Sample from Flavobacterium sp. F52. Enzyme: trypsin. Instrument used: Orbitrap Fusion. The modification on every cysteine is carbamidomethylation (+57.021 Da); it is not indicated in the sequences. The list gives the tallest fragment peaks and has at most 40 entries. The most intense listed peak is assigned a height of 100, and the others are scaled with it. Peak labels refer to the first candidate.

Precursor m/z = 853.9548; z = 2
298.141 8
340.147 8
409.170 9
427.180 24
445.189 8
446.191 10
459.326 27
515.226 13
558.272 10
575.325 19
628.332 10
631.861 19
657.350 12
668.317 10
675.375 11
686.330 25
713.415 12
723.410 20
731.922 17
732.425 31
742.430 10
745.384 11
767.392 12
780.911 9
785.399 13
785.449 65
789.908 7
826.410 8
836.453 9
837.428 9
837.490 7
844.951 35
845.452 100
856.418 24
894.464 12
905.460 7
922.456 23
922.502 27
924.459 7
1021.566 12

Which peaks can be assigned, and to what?
- y4, 459.326
- y7, 785.449
- y8, 922.502
- y9, 1021.566
- y10^2+, 575.325
- y11^2+, 631.861
- y12^2+, 675.375
- y13^2+, 731.922
- b4, 445.189
- b5, 558.272
- b6, 686.330
- b7, 785.399
- b8, 922.456
- b13^2+, 745.384
- b14^2+, 780.911
- y13-NH3^2+, 723.410
- b3-H2O, 340.147
- b4-H2O, 427.180
- b6-H2O, 668.317
- b7-H2O, 767.392
- a8, 894.464
- precursor-H2O^2+, 844.951
- y13^2+ 13C, 732.425

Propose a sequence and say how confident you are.
  EDLSIQVHPNDKLAK: high, 99%

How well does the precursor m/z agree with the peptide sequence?
A theoretical m/z of 853.9572 puts the error at -2.8 ppm.